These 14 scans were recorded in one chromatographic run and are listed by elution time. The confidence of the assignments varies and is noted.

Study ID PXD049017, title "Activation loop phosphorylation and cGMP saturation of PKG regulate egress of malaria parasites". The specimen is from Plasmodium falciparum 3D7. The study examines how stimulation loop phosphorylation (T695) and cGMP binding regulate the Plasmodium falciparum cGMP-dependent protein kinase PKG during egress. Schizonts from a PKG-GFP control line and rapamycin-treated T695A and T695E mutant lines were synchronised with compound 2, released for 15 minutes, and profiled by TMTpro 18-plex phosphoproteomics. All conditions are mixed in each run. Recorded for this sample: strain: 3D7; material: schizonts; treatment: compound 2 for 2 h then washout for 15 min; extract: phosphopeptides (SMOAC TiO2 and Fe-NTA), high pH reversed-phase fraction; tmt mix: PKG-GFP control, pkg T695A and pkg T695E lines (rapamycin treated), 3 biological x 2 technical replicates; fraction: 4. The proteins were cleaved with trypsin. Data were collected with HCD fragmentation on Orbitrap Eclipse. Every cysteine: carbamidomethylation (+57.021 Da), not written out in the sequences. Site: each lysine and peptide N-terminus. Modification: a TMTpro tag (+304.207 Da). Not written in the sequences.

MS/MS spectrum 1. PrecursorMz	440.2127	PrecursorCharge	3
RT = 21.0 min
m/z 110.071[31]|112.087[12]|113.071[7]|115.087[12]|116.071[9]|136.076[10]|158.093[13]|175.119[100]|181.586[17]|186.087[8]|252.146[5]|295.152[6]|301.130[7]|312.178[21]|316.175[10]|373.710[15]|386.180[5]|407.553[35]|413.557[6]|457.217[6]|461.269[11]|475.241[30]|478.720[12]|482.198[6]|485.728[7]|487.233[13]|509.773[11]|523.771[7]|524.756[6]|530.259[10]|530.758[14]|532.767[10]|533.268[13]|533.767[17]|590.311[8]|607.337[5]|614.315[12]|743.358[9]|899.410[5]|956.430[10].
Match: S(ph)SERYHR - tentative; or SS(ph)ERYHR - tentative
Same sequence; the site is what is uncertain.
Peak assignments (top candidate): 175.119 y1; 312.178 y2; 475.241 y3; 316.175 y4^2; 158.093 y1-17; 295.152 y2-17; 614.315 y4-17; 743.358 y5-17; 461.269 b2-98; 590.311 b3-98; 373.710 b4-98^2; 523.771 b6-98^2; 407.553 parent-98^3; 301.130 int(YH); 110.071 imm. H; 112.087 imm. R-17; 136.076 imm. Y

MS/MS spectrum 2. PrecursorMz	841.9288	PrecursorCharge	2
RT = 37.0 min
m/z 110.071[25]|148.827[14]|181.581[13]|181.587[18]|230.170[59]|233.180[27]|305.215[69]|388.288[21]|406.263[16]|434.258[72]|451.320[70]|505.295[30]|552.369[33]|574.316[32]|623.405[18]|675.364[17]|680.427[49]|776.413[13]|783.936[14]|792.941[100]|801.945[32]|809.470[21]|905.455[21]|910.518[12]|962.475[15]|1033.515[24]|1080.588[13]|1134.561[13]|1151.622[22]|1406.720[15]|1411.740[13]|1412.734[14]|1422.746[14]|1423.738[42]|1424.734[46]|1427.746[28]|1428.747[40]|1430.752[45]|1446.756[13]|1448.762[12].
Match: EAS(ph)TTEGATK - leaning; or EAST(ph)TEGATK - doubtful
Same sequence; the site is what is uncertain.
Peak assignments (top candidate): 451.320 y1; 552.369 y2; 623.405 y3; 680.427 y4; 809.470 y5; 910.518 y6; 434.258 b1; 505.295 b2; 1080.588 y8-98; 1151.622 y9-98; 574.316 b3-98; 675.364 b4-98; 776.413 b5-98; 905.455 b6-98; 962.475 b7-98; 1033.515 b8-98; 1134.561 b9-98; 406.263 a1; 792.941 parent-98^2; 305.215 cleaved tag

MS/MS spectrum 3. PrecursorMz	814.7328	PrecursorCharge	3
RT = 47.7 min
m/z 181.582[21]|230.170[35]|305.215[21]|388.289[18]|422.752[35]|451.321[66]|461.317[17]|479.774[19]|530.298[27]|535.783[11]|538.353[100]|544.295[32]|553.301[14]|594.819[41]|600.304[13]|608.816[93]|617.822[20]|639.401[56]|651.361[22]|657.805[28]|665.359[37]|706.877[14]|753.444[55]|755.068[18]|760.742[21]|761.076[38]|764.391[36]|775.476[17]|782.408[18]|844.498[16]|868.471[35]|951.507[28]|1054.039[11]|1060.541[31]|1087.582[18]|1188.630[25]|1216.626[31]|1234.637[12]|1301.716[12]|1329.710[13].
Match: RLSNS(ph)NEELM(ox)DNTSK - confident
Peak assignments: 451.321 y1; 538.353 y2; 639.401 y3; 753.444 y4; 868.471 y5; 461.317 b1; 775.476 b4; 657.805 b8^2; 951.507 y6-64; 844.498 b5-98; 422.752 b5-98^2; 479.774 b6-98^2; 1087.582 b7-98; 544.295 b7-98^2; 1216.626 b8-98; 608.816 b8-98^2; 1329.710 b9-98; 665.359 b9-98^2; 305.215 cleaved tag

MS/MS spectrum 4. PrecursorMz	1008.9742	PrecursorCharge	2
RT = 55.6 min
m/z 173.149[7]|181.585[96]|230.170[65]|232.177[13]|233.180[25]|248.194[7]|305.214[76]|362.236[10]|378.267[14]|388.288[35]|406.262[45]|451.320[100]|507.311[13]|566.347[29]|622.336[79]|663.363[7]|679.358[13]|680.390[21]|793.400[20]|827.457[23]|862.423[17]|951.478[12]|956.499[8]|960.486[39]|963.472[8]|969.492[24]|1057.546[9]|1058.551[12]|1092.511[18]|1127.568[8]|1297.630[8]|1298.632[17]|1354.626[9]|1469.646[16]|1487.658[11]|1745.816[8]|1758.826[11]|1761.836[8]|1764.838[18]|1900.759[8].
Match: TTDGNS(ph)TEFNDK - confident
Peak assignments: 451.320 y1; 566.347 y2; 680.390 y3; 827.457 y4; 956.499 y5; 1057.546 y6; 406.262 b1; 507.311 b2; 622.336 b3; 679.358 b4; 793.400 b5; 663.363 y3-17; 1297.630 y9-98; 862.423 b6-98; 963.472 b7-98; 1092.511 b8-98; 378.267 a1; 305.214 cleaved tag; 1058.551 y6 M+1

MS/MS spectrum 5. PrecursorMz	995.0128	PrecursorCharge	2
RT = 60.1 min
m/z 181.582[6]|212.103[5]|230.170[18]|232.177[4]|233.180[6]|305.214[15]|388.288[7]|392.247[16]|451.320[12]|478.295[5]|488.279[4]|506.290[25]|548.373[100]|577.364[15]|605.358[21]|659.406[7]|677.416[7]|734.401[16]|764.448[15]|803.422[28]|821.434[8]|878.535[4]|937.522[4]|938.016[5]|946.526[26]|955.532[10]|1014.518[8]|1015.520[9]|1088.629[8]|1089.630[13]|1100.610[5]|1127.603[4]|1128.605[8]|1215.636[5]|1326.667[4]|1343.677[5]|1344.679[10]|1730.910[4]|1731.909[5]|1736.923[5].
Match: SNVES(ph)PNISEPK - confident
Peak assignments: 451.320 y1; 548.373 y2; 677.416 y3; 764.448 y4; 1088.629 y7; 392.247 b1; 506.290 b2; 605.358 b3; 734.401 b4; 659.406 y3-18; 488.279 b2-18; 803.422 b5-98; 1014.518 b7-98; 1127.603 b8-98; 1343.677 b10-98; 478.295 a2; 577.364 a3; 212.103 int(PN); 305.214 cleaved tag; 1015.520 b7-98 M+1

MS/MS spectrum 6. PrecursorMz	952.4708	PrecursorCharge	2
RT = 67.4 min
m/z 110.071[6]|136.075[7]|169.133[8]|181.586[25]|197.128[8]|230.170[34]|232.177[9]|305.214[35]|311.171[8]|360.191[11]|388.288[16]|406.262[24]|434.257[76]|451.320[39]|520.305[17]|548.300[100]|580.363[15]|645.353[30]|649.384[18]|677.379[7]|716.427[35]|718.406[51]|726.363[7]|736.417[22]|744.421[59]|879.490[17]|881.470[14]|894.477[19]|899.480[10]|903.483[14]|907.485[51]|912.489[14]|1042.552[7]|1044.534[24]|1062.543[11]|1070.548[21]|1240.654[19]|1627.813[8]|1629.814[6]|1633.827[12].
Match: ENPVYYSS(ph)EK - fairly confident; or ENPVYYS(ph)SEK - doubtful
Same sequence; the site is what is uncertain.
Peak assignments (top candidate): 451.320 y1; 580.363 y2; 434.257 b1; 548.300 b2; 645.353 b3; 744.421 b4; 907.485 b5; 1070.548 b6; 649.384 y3-98; 736.417 y4-98; 899.480 y5-98; 1062.543 y6-98; 406.262 a1; 520.305 a2; 716.427 a4; 879.490 a5; 1042.552 a6; 903.483 parent-98^2; 169.133 int(PV-28); 197.128 int(PV); 311.171 int(NPV); 360.191 int(PVY); 136.075 imm. Y; 305.214 cleaved tag

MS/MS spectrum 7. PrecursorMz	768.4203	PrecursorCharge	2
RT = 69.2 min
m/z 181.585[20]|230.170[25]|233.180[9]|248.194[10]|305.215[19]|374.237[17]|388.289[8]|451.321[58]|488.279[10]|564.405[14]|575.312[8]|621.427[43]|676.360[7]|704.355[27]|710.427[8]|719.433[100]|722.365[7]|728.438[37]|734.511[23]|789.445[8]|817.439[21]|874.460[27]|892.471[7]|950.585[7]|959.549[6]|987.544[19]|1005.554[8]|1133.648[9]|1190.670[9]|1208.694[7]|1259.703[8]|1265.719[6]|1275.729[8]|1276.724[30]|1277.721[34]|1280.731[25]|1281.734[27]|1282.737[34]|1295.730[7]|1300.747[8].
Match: S(ph)NSELGIK - confident
Peak assignments: 451.321 y1; 564.405 y2; 621.427 y3; 734.511 y4; 950.585 y6; 488.279 b2-98; 575.312 b3-98; 704.355 b4-98; 817.439 b5-98; 874.460 b6-98; 987.544 b7-98; 719.433 parent-98^2; 305.215 cleaved tag

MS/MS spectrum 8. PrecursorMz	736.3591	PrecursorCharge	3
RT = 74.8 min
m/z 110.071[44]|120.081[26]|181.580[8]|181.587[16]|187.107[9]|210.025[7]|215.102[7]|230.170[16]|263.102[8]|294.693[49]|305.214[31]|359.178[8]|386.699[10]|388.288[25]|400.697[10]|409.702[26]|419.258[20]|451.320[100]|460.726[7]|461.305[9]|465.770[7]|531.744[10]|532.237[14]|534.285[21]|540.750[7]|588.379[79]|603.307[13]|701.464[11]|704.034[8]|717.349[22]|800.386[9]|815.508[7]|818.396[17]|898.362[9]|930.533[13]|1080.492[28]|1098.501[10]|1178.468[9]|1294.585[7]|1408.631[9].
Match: NDS(ph)NTFDVDNLHK - confident
Peak assignments: 451.320 y1; 588.379 y2; 294.693 y2^2; 701.464 y3; 815.508 y4; 930.533 y5; 465.770 y5^2; 419.258 b1; 534.285 b2; 1178.468 b7; 603.307 b3-98; 717.349 b4-98; 818.396 b5-98; 898.362 b5-18; 1080.492 b7-98; 1294.585 b9-98; 1408.631 b10-98; 187.107 int(DV-28); 215.102 int(DV); 263.102 int(FD); 110.071 imm. H; 120.081 imm. F; 305.214 cleaved tag

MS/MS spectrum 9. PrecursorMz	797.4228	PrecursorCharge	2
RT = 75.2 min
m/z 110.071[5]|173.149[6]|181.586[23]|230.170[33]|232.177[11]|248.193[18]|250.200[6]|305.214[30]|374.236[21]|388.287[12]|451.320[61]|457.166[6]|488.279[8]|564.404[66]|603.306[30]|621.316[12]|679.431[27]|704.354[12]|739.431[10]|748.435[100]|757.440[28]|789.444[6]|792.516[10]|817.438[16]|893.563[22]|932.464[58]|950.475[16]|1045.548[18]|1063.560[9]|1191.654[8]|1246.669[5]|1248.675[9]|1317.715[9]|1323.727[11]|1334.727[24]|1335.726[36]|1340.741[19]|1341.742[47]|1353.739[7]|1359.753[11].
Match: S(ph)NDTLDIK - confident
Peak assignments: 451.320 y1; 564.404 y2; 679.431 y3; 792.516 y4; 893.563 y5; 488.279 b2-98; 603.306 b3-98; 704.354 b4-98; 817.438 b5-98; 932.464 b6-98; 1045.548 b7-98; 748.435 parent-98^2; 305.214 cleaved tag

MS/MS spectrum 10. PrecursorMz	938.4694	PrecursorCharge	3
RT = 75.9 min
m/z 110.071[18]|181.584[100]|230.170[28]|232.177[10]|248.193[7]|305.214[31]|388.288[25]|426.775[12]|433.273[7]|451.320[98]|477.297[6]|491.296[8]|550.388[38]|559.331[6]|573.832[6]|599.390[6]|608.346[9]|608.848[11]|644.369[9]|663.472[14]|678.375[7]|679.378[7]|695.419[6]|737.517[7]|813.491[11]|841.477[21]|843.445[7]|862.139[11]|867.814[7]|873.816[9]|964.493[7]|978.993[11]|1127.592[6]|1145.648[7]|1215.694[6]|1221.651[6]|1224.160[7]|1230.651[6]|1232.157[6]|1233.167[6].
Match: KDEYAAS(ph)TNNS(ph)SNLVK - tentative; or KDEYAAS(ph)TNNSS(ph)NLVK - doubtful; or KDEYAAS(ph)T(ph)NNSSNLVK - doubtful; or KDEYAASTNNS(ph)S(ph)NLVK - doubtful
Same sequence; the site is what is uncertain.
Peak assignments (top candidate): 451.320 y1; 550.388 y2; 663.472 y3; 737.517 b1; 426.775 b2^2; 491.296 b3^2; 1215.694 b5; 608.346 b5^2; 678.375 b7-98^2; 305.214 cleaved tag; 608.848 b5^2 M+1

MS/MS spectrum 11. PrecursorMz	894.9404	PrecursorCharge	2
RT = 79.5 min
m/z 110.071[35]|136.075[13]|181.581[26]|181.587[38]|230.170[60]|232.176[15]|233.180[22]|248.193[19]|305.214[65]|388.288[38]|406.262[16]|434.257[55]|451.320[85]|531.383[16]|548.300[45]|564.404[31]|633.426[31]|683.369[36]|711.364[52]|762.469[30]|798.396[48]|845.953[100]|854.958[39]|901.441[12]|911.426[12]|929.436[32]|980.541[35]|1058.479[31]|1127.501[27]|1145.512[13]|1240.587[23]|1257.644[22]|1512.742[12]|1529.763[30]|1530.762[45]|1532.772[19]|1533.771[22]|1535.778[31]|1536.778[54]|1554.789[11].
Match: ENYSMES(ph)LK - confident
Peak assignments: 451.320 y1; 564.404 y2; 434.257 b1; 548.300 b2; 711.364 b3; 798.396 b4; 929.436 b5; 1058.479 b6; 633.426 y3-98; 762.469 y4-98; 980.541 y6-98; 1257.644 y8-98; 911.426 b5-18; 1127.501 b7-98; 1240.587 b8-98; 406.262 a1; 683.369 a3; 901.441 a5; 845.953 parent-98^2; 136.075 imm. Y; 305.214 cleaved tag

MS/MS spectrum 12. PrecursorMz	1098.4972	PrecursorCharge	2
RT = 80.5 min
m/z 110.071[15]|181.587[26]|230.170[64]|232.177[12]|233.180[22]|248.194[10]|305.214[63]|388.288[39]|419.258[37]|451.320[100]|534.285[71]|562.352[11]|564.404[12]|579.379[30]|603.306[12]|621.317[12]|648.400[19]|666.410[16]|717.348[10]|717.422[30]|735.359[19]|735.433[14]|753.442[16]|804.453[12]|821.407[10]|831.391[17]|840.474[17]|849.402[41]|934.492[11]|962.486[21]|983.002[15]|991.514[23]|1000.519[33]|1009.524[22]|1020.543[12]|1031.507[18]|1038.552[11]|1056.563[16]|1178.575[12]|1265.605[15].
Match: NDSNNLS(ph)FS(ph)SSQK - tentative; or NDSNNLS(ph)FSS(ph)SQK - doubtful; or NDSNNLSFS(ph)S(ph)SQK - doubtful; or NDSNNLS(ph)FSSS(ph)QK - doubtful
Same sequence; the site is what is uncertain.
Peak assignments (top candidate): 451.320 y1; 579.379 y2; 666.410 y3; 753.442 y4; 419.258 b1; 534.285 b2; 621.317 b3; 735.359 b4; 849.402 b5; 962.486 b6; 562.352 y2-17; 648.400 y3-18; 735.433 y4-18; 603.306 b3-18; 717.348 b4-18; 831.391 b5-18; 1031.507 b7-98; 1178.575 b8-98; 821.407 a5; 934.492 a6; 305.214 cleaved tag

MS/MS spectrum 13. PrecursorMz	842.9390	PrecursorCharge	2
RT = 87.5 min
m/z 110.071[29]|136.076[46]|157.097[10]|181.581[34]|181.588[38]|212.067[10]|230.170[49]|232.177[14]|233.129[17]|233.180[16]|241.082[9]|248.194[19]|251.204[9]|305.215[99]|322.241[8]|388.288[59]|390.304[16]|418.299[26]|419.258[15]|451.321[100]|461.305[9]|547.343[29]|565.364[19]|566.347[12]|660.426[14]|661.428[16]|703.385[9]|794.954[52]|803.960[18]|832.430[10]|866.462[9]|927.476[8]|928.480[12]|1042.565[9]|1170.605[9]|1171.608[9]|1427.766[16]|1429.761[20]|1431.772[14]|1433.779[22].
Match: IEIYES(ph)DK - confident
Peak assignments: 451.321 y1; 566.347 y2; 418.299 b1; 547.343 b2; 660.426 b3; 927.476 y5-98; 390.304 a1; 136.076 imm. Y; 305.215 cleaved tag

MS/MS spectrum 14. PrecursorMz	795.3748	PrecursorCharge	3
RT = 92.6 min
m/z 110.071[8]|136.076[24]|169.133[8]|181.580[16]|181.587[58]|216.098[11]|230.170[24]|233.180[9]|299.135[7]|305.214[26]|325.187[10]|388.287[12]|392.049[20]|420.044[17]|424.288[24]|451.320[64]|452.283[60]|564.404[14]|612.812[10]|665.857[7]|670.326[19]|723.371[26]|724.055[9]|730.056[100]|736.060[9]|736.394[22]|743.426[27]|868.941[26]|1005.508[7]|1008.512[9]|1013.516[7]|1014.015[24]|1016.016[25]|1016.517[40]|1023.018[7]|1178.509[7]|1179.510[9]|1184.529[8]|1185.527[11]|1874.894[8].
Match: FPS(ph)TGSS(ph)RLEDYEK - doubtful; or FPS(ph)TGS(ph)SRLEDYEK - doubtful; or FPSTGS(ph)S(ph)RLEDYEK - doubtful; or FPST(ph)GSS(ph)RLEDYEK - doubtful
Same sequence; the site is what is uncertain.
Peak assignments (top candidate): 451.320 y1; 743.426 y3; 452.283 b1; 424.288 a1; 136.076 imm. Y; 305.214 cleaved tag